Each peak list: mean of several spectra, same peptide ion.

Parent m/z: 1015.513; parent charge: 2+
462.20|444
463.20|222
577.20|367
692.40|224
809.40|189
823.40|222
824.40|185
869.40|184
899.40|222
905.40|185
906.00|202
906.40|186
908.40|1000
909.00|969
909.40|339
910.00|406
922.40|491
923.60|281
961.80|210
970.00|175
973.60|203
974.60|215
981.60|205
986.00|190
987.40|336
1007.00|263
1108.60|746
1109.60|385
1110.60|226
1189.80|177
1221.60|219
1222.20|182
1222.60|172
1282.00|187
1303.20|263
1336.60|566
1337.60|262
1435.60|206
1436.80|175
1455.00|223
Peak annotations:
y4	462.20
y5 +D	577.20
y6 +D	692.40
y7 +M	823.40
y8 +V	922.40
y11 +IGE	1221.60
y12 +D	1336.60
y13 +V	1435.60
y17^2+	908.40
b8	809.40
y8-NH3	905.40
b12-H2O	1189.80
y10 or b11	1108.60
y8 isotope	923.60
y12 isotope	1337.60
ID: ITPLGLVDIGEVMDDPMSK
ID confidence: very high, 99%
Formula: C88H148N20O30S2
Theoretical neutral mass: 2029.0112 Da
Share of listed intensity explained: 46%
Cleavages seen: 9 of 18

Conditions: The specimen is from Danio rerio. The technique used to fragment the peptides was CID. Fragments were measured at unit resolution, so match them within 0.5 m/z.